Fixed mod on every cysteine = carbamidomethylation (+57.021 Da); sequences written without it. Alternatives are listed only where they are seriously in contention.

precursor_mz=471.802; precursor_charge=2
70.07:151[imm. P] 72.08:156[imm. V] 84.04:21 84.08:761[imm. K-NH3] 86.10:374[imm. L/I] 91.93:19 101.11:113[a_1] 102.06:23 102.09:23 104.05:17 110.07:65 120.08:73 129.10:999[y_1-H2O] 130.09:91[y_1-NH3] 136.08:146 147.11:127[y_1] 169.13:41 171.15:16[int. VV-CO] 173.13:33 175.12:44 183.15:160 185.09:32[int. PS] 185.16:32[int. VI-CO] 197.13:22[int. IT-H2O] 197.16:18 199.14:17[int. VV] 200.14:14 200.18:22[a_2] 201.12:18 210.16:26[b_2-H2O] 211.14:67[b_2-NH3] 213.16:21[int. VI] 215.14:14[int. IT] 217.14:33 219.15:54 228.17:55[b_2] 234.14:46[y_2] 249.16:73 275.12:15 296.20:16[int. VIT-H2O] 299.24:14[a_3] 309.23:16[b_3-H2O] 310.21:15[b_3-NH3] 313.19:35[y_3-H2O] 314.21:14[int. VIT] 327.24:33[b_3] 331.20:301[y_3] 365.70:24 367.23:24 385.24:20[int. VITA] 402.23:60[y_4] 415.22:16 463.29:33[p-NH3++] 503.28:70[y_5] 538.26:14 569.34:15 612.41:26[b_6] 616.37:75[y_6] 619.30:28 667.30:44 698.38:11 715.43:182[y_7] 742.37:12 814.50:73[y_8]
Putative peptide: KVVITAPSK - firm
Modified residues: none
Molecular formula: C43H79N11O12
Calculated monoisotopic mass: 941.5910 Da
Bonds covered: 8 of 8
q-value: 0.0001
Taxon: Thermoclostridium stercorarium
Observed mass: 941.589 Da
Order taken from the database: none

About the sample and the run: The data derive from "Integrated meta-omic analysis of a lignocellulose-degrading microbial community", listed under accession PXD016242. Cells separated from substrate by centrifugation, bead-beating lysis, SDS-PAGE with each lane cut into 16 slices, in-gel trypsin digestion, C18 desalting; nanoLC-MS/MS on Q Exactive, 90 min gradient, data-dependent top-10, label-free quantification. Sample conditions: organism: SEM1b microbial consortium (Ruminiclostridium thermocellum, Coprothermobacter proteolyticus, Methanothermobacter thermautotrophicus and others); material: cells from culture; medium: spruce cellulose medium; time: 13 h. Digest: trypsin. Note that the data were acquired on Q Exactive with HCD fragmentation.